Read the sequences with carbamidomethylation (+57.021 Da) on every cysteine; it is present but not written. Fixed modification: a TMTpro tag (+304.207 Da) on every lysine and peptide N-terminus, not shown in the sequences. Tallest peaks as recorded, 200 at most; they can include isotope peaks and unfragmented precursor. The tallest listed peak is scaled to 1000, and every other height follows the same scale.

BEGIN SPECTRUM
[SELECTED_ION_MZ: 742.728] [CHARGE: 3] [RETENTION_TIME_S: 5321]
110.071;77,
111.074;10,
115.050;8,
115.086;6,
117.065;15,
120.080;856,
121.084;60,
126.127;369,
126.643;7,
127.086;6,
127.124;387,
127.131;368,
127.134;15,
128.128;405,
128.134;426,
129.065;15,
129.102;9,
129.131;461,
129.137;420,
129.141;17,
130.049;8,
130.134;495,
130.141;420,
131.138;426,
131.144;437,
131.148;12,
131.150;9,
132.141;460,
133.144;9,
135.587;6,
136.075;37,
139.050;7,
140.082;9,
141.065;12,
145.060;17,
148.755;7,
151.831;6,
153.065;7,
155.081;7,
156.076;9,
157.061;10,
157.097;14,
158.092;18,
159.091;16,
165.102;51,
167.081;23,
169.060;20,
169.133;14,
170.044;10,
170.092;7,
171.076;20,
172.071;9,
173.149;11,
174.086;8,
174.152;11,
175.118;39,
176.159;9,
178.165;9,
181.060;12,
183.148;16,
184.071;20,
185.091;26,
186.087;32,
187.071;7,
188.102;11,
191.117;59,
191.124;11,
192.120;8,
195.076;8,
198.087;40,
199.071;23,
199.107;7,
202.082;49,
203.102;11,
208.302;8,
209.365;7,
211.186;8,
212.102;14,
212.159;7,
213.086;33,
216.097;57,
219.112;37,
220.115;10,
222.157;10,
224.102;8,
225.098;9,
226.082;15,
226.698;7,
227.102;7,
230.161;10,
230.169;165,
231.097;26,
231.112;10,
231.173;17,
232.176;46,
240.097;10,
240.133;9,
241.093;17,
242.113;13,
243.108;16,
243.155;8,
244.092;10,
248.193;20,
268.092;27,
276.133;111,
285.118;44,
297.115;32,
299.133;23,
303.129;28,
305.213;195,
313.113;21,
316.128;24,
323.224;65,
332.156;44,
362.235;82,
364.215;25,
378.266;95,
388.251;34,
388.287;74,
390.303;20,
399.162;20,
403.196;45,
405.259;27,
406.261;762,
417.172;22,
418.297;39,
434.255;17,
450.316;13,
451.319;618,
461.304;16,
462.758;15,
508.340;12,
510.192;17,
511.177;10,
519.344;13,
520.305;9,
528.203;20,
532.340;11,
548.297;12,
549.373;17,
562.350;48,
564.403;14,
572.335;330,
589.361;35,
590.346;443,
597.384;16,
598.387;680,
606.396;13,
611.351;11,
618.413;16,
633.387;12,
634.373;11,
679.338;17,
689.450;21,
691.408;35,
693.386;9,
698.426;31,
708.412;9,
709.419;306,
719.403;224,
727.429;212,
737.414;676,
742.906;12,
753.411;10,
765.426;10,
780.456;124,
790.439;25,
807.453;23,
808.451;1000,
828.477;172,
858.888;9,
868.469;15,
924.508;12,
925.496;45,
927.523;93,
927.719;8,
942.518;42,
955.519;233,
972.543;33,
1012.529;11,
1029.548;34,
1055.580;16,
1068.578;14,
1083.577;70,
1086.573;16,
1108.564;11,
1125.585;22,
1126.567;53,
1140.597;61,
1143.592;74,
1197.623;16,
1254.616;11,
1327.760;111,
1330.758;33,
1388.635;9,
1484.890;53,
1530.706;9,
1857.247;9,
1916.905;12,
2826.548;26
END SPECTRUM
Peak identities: 115.050 = internal GG; 117.065 = internal GS-28; 120.080 = immonium F; 121.084 = immonium F M+1; 126.127 = tag reporter; 127.124 = tag reporter; 127.131 = tag reporter; 127.134 = tag reporter; 128.128 = tag reporter; 128.134 = tag reporter; 129.131 = tag reporter; 129.137 = tag reporter; 129.141 = tag reporter; 130.134 = tag reporter; 130.141 = tag reporter; 131.138 = tag reporter; 131.144 = tag reporter; 131.148 = tag reporter; 131.150 = tag reporter; 132.141 = tag reporter; 133.144 = tag reporter; 145.060 = internal GS; 157.097 = internal PS-28; 158.092 = internal QG-28; 167.081 = internal PS-18; 174.086 = internal SN-28; 184.071 = internal SN-18; 185.091 = internal PS; 186.087 = internal QG; 188.102 = internal NT-28; 191.117 = internal FA-28; 192.120 = internal FA-28 M+1; 198.087 = internal NT-18; 202.082 = internal SN; 203.102 = internal TE-28; 213.086 = internal TE-18; 216.097 = internal NT; 219.112 = internal FA; 220.115 = internal FA M+1; 231.097 = internal TE; 243.108 = internal QGG; 276.133 = internal FQ; 285.118 = internal SNT-18; 303.129 = internal SNT; 305.213 = intact tag; 364.215 = y3^2; 378.266 = a1; 403.196 = internal PSFA; 406.261 = b1; 451.319 = y1; 462.758 = y5-18^2; 562.350 = a3; 572.335 = b3-18; 590.346 = b3; 598.387 = y2; 709.419 = y3-18; 719.403 = b4-18; 727.429 = y3; 737.414 = b4; 780.456 = a5; 790.439 = b5-18; 808.451 = b5; 828.477 = y4; 924.508 = y5-18; 925.496 = y5-17; 927.523 = a6; 942.518 = y5; 955.519 = b6; 1012.529 = y6-17; 1029.548 = y6; 1055.580 = a7; 1083.577 = b7; 1086.573 = y7; 1125.585 = y8-18; 1126.567 = y8-17; 1140.597 = b8; 1143.592 = y8; 1197.623 = b9; 1254.616 = y9-17
Leading candidate: TPSFAFQGGSNTEFK
Certainty: 99%
Modifications: only the fixed ones | Elemental formula: C89[13C]14H154N20[15N]4O30 | Calculated mass: 2225.1614 Da | Explained intensity: 85% | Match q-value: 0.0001 | Protein match: E3 SUMO-protein ligase RanBP2 (Ranbp2, Q9ERU9) | Measured neutral mass: 2225.162 Da | Residues whose order the peaks leave open: P2-S3
Likely interfering peptide: ITVAWCK/2 at m/z 743.44, with 519.344 = b2; 611.351 = y2; 618.413 = b3; 689.450 = b4; 868.469 = y4; 1068.578 = y6

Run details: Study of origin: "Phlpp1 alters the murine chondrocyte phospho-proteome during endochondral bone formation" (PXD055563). This one is from Mus musculus. Sample conditions: material: chondrocytes; extract: total protein (unenriched); fraction: 10. The proteins had been digested by trypsin. Mass spectrometer used: Orbitrap Fusion Lumos.